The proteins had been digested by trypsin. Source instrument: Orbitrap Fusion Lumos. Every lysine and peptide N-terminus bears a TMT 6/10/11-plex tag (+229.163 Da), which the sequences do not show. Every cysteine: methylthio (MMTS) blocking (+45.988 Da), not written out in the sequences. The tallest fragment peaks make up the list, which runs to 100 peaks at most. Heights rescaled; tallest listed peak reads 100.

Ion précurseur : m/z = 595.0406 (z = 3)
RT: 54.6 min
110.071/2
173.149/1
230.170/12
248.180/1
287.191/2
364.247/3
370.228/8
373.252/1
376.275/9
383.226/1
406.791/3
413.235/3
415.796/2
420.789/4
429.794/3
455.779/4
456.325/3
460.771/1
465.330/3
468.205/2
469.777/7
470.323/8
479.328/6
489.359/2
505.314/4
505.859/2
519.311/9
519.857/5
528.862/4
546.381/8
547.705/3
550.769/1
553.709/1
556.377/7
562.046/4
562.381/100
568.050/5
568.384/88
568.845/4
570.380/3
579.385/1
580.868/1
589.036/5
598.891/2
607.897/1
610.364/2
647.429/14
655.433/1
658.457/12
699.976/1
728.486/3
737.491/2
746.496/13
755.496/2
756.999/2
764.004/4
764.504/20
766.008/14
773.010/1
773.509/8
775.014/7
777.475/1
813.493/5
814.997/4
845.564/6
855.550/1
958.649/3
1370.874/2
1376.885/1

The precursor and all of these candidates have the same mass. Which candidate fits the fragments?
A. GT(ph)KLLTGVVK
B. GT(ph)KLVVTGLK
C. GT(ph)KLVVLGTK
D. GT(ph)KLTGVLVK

Best fit: B
Per candidate, the matched b and y ions number 8 for A, 14 for B, 12 for C and 8 for D.

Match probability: 0.99
Assigned peaks: {"376.275": "y1 +K", "489.359": "y2 +L", "546.381": "y3 +G", "647.429": "y4 +T", "746.496": "y5 +V", "845.564": "y6 +V", "958.649": "y7 +L", "658.457": "y8^2 +K", "287.191": "b1 +G", "468.205": "b2 +T(ph)", "413.235": "b3^2 +K", "469.777": "b4^2 +L", "519.311": "b5^2 +V", "568.845": "b6^2 +V", "728.486": "y5-H2O", "699.976": "y9-H3PO4^2", "370.228": "b2-H3PO4", "364.247": "b3-H3PO4^2", "420.789": "b4-H3PO4^2", "460.771": "b4-H2O^2", "470.323": "b5-H3PO4^2", "519.857": "b6-H3PO4^2", "570.380": "b7-H3PO4^2", "610.364": "b7-H2O^2", "598.891": "b8-H3PO4^2", "655.433": "b9-H3PO4^2", "562.381": "precursor-H3PO4^3", "589.036": "precursor-H2O^3", "230.170": "intact tag"}